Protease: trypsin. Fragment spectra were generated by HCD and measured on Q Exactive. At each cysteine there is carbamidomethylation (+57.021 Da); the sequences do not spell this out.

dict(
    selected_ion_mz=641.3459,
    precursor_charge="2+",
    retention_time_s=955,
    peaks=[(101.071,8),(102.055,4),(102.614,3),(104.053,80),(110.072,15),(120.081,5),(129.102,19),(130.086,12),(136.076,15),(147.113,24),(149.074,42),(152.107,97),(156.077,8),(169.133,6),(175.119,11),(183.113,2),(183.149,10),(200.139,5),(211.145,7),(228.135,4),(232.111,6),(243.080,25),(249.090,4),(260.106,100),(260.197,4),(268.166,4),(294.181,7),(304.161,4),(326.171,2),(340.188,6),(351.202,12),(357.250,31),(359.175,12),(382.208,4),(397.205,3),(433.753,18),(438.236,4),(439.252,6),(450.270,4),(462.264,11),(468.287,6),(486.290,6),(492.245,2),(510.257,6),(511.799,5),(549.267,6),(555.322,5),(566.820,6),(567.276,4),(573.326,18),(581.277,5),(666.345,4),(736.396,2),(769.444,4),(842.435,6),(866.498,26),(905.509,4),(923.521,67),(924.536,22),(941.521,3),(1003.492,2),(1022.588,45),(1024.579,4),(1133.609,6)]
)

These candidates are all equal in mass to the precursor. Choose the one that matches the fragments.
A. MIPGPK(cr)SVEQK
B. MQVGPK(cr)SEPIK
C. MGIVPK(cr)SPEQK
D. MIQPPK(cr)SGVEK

(B)
The number of matched b and y ions is 1 for A, 14 for B, 1 for C and 2 for D.

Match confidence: very high
Annotation: 147.113 is y1, 260.197 is y2, 357.250 is y3, 486.290 is y4, 573.326 is y5, 769.444 is y6, 866.498 is y7, 433.753 is y7(2+), 923.521 is y8, 462.264 is y8(2+), 1022.588 is y9, 511.799 is y9(2+), 260.106 is b2, 359.175 is b3, 129.102 is y1-H2O, 130.086 is y1-NH3, 905.509 is y8-H2O, 566.820 is y10-H2O(2+), 243.080 is b2-NH3, 232.111 is a2, 183.149 is int. PI-CO, 200.139 is int. QV-CO, 211.145 is int. PI, 228.135 is int. QV, 294.181 is int. PK(cr), 340.188 is int. EPI, 351.202 is int. GPK(cr), 382.208 is int. QVGP, 438.236 is int. GPK(cr)S, 450.270 is int. VGPK(cr), 510.257 is int. PK(cr)SE, 101.071 is imm Q, 102.055 is imm E, 104.053 is imm M